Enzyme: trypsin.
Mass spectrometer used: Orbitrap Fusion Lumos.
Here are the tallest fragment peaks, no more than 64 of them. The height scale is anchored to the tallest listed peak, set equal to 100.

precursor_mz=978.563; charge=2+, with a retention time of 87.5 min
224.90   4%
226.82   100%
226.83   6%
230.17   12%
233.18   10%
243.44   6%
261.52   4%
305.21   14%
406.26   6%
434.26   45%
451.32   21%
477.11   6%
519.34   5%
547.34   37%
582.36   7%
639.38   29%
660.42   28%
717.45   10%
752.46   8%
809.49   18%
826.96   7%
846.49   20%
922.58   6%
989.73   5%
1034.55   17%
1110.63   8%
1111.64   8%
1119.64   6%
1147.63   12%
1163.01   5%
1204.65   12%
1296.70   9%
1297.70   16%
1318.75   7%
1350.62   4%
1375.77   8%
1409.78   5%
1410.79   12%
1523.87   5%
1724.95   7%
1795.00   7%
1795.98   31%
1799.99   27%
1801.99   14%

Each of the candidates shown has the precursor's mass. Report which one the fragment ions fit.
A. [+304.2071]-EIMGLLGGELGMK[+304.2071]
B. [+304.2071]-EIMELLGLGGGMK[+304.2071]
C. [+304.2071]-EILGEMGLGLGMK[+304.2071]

Answer: C ([+304.2071]-EILGEMGLGLGMK[+304.2071]).

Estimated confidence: 0.99
Peaks accounted for:
y1: 451.32
y2: 582.36
y3: 639.38
y4: 752.46
y5: 809.49
y6: 922.58
y8: 1110.63
y10: 1296.70
y11: 1409.78
b1: 434.26
b2: 547.34
b3: 660.42
b4: 717.45
b5: 846.49
b7: 1034.55
b8: 1147.63
b9: 1204.65
a1: 406.26
a2: 519.34
a8: 1119.64
tag ion: 305.21
y8+i: 1111.64